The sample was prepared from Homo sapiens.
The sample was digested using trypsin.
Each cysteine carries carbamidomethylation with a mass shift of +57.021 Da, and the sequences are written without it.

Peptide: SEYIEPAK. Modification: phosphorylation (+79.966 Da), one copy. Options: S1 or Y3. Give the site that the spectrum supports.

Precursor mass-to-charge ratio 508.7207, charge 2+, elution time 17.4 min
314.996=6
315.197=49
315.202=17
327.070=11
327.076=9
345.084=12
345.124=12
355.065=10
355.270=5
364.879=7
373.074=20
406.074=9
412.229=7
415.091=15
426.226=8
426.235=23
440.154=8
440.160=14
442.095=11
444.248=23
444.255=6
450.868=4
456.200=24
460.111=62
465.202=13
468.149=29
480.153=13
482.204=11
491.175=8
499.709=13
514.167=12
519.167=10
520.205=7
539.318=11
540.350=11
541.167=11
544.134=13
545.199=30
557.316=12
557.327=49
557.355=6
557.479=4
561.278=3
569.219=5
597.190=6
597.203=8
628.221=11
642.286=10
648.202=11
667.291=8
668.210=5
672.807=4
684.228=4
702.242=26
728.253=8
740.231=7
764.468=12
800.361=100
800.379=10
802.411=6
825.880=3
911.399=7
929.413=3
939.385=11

The site is Y3: SEY[+79.9663]IEPAK. Y3 fits y7 2+ at 465.202, y6 at 800.361 and y7 at 929.413; the alternative, S1, fails to.

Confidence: 0.99
Annotated peaks: {"800.36": "y6", "460.11": "b3", "557.33": "y5", "702.24": "b5", "456.20": "y7-H2O 2+", "426.24": "y4-H2O", "444.25": "y4", "315.20": "y3", "499.71": "precursor-H2O 2+", "465.20": "y7 2+", "442.10": "b3-H2O", "539.32": "y5-H2O", "911.40": "y7-H2O", "684.23": "b5-H2O", "929.41": "y7"}